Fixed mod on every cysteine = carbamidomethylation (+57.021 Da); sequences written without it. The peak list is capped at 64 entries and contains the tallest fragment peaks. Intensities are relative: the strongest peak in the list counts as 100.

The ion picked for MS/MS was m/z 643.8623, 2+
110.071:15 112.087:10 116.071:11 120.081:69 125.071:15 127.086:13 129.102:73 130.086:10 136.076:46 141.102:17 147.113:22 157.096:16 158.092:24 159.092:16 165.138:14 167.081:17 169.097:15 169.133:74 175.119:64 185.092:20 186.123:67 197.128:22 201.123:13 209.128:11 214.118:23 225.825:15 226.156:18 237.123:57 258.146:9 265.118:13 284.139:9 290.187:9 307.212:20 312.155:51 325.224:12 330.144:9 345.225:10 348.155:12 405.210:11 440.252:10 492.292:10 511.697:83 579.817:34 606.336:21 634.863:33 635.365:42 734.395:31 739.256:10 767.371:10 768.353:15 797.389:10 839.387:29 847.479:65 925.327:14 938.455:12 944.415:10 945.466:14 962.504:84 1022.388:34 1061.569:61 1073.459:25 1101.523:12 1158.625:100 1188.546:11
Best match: KPVDLQNFGLR - 99%
Mods: none
Elemental formula: C58H95N17O16
Mass error: -3.3 ppm
Protein: SWI/SNF complex subunit SMARCC1 (SMARCC1, Q92922)
Residues: 592-602
Specificity: one end was not made by the enzyme
Stretches of unproven order: G9-L10
Annotated peaks: 112.087 [imm R-NH3]; 120.081 [imm F]; 158.092 [y1-NH3]; 169.133 [int PV-CO]; 175.119 [y1]; 197.128 [int PV]; 209.128 [b2-NH3]; 226.156 [b2]; 307.212 [b3-H2O]; 312.155 [int PVD]; 325.224 [b3]; 345.225 [y3]; 440.252 [b4]; 492.292 [y4]; 579.817 [y10 2+]; 606.336 [y5]; 634.863 [parent-H2O 2+]; 635.365 [parent-H2O 2+ 13C]; 734.395 [y6]; 847.479 [y7]; 962.504 [y8]; 1061.569 [y9]; 1158.625 [y10]

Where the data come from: Taxonomy: Homo sapiens. Conditions of this sample: strain: Expi293F; material: purified recombinant PBAF complex bound to acetylated nucleosome; treatment: DSS cross-linking with ADP-BeF3. Digestion enzyme: trypsin. How were the spectra acquired? On Q Exactive, using HCD.